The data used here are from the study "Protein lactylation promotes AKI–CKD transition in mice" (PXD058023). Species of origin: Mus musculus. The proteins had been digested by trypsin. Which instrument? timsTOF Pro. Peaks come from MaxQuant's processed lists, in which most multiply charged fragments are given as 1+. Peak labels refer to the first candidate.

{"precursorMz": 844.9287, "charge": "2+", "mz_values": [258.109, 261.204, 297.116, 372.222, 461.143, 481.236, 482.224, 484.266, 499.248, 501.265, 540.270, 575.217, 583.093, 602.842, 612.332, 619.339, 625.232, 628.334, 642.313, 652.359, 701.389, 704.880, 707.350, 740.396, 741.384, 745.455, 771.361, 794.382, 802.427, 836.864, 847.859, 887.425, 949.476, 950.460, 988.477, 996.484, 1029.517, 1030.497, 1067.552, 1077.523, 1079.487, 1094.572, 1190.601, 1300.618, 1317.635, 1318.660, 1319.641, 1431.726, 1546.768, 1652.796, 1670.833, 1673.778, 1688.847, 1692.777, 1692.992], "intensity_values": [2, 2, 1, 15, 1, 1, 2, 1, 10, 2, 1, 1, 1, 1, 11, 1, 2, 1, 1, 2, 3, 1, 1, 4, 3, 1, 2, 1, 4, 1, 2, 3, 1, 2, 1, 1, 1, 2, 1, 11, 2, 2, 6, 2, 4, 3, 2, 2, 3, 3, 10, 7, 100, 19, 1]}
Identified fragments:
372.222: y3
501.265: y4
701.389: y5
802.427: y6
949.476: y7
1077.523: y8
1190.601: y9
1318.660: y10
1431.726: y11
1546.768: y12
258.109: b3
499.248: b5
612.332: b6
740.396: b7
887.425: b8
988.477: b9
1317.635: b11
481.236: b5-H2O
482.224: b5-NH3
1300.618: b11-NH3
1688.847: p
Likeliest peptide: AADLQIQM[Oxidation]TK[Lactyl]EPQK
ID confidence: 75%
Measured neutral mass: 1687.843 Da